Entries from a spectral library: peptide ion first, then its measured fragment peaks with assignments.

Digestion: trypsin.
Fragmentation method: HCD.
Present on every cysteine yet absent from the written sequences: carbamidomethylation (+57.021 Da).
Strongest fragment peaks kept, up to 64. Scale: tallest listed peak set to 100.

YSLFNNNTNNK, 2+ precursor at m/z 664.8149
* 147.113(31) = y1
* 173.129(35)
* 175.118(23)
* 178.086(30)
* 214.119(80)
* 223.108(74) = a2
* 231.108(38)
* 233.093(59) = b2-H2O
* 233.165(26)
* 251.102(71) = b2
* 331.197(36)
* 346.177(41) = b3-H2O
* 375.199(39) = y3
* 414.202(23)
* 476.245(28) = y4
* 560.279(43)
* 704.337(37) = y6
* 801.355(23) = y7-NH3
* 818.378(79) = y7
* 819.371(27)
* 948.412(28) = y8-NH3
* 954.478(57)
* 965.448(100) = y8
* 1165.548(24) = y10
P(correct): 0.99

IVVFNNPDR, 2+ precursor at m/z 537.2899
* 120.081(26) = imm F
* 129.066(12)
* 129.102(38)
* 130.086(10)
* 136.076(12)
* 147.113(18)
* 149.045(10)
* 171.149(9)
* 175.119(40) = y1
* 185.165(89) = a2
* 212.103(8) = internal NP
* 213.160(56) = b2
* 219.149(13)
* 240.098(6)
* 262.118(7) = internal FN
* 281.050(8)
* 282.051(10)
* 296.133(5)
* 299.062(15)
* 300.061(15)
* 364.655(6)
* 370.172(10) = y3-NH3
* 387.198(13) = y3
* 416.039(9)
* 423.809(16)
* 478.953(6)
* 499.701(6)
* 501.241(12) = y4
* 615.284(29) = y5
* 762.352(67) = y6
* 861.421(100) = y7
* 960.489(15) = y8
P(correct): 0.99

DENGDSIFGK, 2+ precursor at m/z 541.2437
* 120.080(20) = imm F
* 129.102(42) = y1-H2O
* 136.076(37)
* 143.118(21)
* 147.113(30) = y1
* 151.871(12)
* 171.113(14)
* 175.118(16)
* 181.061(22)
* 193.978(15)
* 204.134(54) = y2
* 217.081(100) = a2
* 245.077(39) = b2
* 329.107(16)
* 351.202(79) = y3
* 551.321(18) = y5
* 723.373(20) = y7
* 837.412(23) = y8
P(correct): 0.99

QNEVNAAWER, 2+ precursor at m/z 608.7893
* 129.065(14)
* 175.118(100) = y1
* 192.317(13)
* 198.086(19)
* 211.087(13)
* 226.082(18) = b2-NH3
* 279.032(27)
* 286.150(53) = y2-H2O
* 289.168(14)
* 304.161(30) = y2
* 307.028(22)
* 315.616(13)
* 316.115(22)
* 348.803(14)
* 355.123(24) = b3-NH3
* 380.148(16)
* 389.151(28)
* 398.156(22)
* 400.150(14)
* 408.184(13)
* 409.167(16)
* 412.142(14)
* 417.250(14)
* 470.684(17)
* 488.282(34)
* 490.235(15) = y3
* 561.281(27) = y4
* 578.706(17)
* 580.231(18)
* 590.238(18)
* 599.315(36)
* 599.785(35) = parent-H2O(2+)
* 617.330(16)
* 632.318(25) = y5
* 729.341(20)
* 745.384(14)
* 746.357(86) = y6
* 845.425(36) = y7
* 909.455(21)
* 974.469(23) = y8
* 993.867(14)
* 1197.086(19)
P(correct): 0.99